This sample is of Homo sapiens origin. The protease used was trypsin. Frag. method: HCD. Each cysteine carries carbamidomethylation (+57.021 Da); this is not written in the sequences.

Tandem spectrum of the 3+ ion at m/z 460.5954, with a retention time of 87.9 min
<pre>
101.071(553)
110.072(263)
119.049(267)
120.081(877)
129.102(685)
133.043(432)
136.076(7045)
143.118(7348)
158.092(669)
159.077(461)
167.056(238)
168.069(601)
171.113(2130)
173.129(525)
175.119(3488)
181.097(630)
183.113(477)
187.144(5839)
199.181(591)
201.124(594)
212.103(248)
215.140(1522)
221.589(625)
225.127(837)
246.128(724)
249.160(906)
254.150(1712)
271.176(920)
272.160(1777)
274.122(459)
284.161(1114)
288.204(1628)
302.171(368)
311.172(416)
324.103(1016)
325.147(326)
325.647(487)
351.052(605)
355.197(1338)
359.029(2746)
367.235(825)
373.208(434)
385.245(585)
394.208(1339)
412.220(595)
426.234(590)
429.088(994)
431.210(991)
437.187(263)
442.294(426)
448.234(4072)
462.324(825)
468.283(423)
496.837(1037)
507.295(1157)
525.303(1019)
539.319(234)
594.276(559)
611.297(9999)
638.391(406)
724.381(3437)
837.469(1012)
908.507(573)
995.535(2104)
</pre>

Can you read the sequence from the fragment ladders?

Neutral mass 1378.764 Da (precursor m/z 460.5954, 3+).

y ladder as read from the C-terminus, with water plus a proton (19.018) as the base:
y1 175.119: +156.101 = R
y2 288.204: +113.085 = L/I
y3 448.234: +160.030 = C(+57.02)
y4 611.297: +163.063 = Y
y5 724.381: +113.084 = L/I
y6 837.469: +113.088 = L/I
y7 908.507: +71.038 = A
y8 995.535: +87.028 = S
Gap from the last y ion to MH+: 384.24 = a gap (residues unknown)

b ions, from the N-terminus, starting at a proton (1.007):
b2 171.113: +170.106 = possibly A + V, or G + L/I (order not shown)
b3 272.160: +101.047 = T
b4 385.245: +113.085 = L/I

Partial sequence: <170.106>TLSALLYCLR. Any L could be I.

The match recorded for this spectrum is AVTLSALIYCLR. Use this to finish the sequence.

AV weighs 170.106, for the gap of 170.106.
Peptide mass: 1378.764 Da (calculated).

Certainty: 99%
Matched peaks: y4 at 611.30, a2 at 143.12, immonium Y at 136.08, internal TL-CO at 187.14, y3 at 448.23, y1 at 175.12, y5 at 724.38, b2 at 171.11, y8 at 995.54, b3 at 272.16, b3-H2O at 254.15, y2 at 288.20, internal TL at 215.14, internal TLS-H2O at 284.16, b6-H2O at 525.30, internal YC at 324.10, y6 at 837.47, y3-NH3 at 431.21, y2-NH3 at 271.18, b4-H2O at 367.24, internal CL-CO at 246.13, y1-NH3 at 158.09, internal VT at 201.12, b4 at 385.25, y7 at 908.51, y4-NH3 at 594.28, internal VT-CO at 173.13, internal VT-H2O at 183.11, internal SA at 159.08, internal CL at 274.12, internal TLSA at 373.21, immonium C(cam) at 133.04, b7-H2O at 638.39, internal TLS at 302.17, internal IYC at 437.19